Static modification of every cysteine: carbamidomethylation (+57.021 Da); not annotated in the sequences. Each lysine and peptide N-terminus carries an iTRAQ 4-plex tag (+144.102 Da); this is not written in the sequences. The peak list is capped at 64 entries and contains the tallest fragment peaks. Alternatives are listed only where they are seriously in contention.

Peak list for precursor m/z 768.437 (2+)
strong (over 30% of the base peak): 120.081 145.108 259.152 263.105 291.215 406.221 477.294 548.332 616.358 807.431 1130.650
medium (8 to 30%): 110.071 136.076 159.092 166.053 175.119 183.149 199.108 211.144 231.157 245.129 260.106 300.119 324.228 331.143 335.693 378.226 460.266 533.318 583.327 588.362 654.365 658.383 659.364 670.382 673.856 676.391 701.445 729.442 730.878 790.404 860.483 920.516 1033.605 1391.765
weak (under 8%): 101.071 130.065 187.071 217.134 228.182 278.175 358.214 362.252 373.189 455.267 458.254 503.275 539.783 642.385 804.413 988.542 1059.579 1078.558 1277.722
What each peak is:
y1 +K	291.215
y2 +W	477.294
y3 +A	548.332
y4 +Q	676.391
y5 +M	807.431
y6 +L	920.516
y7 +L	1033.605
y8 +P	1130.650
y9 +F	1277.722
b1 +N	259.152
b2 +F	406.221
b3 +P	503.275
b4 +L	616.358
b5 +L	729.442
b6 +M	860.483
b7 +Q	988.542
b8 +A	1059.579
y2-NH3	460.266
y4-H2O	658.383
y4-NH3	659.364
y5-NH3	790.404
a1	231.157
a2	378.226
a4	588.362
a5	701.445
int PL-CO	183.149
int PL	211.144
int FP-CO	217.134
int FP	245.129
int MQ	260.106
int PLL	324.228
int MQA	331.143
int FPL	358.214
int LMQ	373.189
int PLLM	455.267
int PLLMQ	583.327
int PLLMQA	654.365
immonium Q	101.071
immonium F	120.081
immonium W	159.092
tag ion	145.108
Best hit: NFPLLMQAWK (0.99)
Modifications: only the fixed ones
Theoretical neutral mass: 1534.8574 Da
Intensity explained: 83%
Taxon: Mus musculus
Neutral mass: 1534.859 Da
Specificity: one end was not made by the enzyme
Stretches of unproven order: none

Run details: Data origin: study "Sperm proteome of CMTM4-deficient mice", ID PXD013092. The sample analysed here came from Mus musculus. Conditions of this sample: material: sperm; itraq mix: Cmtm4 knockout and wild type. The peptides come from proteins digested with trypsin. Acquisition instrument: Q Exactive.